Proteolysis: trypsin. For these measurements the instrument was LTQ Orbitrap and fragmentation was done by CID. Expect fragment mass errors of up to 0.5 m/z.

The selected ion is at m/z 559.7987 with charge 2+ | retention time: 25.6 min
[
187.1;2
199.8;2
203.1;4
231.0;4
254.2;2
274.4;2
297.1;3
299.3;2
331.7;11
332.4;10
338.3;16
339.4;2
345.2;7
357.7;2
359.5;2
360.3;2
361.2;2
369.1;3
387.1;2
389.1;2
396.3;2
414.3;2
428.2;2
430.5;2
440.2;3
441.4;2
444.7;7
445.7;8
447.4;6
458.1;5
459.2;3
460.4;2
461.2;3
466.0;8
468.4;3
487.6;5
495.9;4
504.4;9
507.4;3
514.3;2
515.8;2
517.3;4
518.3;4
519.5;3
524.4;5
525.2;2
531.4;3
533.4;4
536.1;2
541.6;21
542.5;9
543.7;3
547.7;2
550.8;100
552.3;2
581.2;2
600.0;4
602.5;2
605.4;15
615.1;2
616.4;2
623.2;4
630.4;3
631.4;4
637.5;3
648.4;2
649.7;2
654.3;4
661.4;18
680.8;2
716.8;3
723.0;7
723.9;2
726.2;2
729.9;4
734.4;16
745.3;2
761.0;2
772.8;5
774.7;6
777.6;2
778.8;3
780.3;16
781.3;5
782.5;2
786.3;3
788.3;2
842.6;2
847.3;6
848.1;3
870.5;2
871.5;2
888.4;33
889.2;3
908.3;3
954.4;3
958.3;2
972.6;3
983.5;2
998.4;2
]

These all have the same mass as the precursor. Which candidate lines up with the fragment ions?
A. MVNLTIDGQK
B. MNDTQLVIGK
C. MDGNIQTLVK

MVNLTIDGQK, labeled A.

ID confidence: very high, 98%
Fragment ions: 203.1 a2; 231.0 b2; 332.4 y3; 345.2 b3; 440.2 b4-H2O; 447.4 y4; 550.8 precursor-H2O²⁺; 661.4 y6; 871.5 y8-NH3; 888.4 y8; 972.6 b9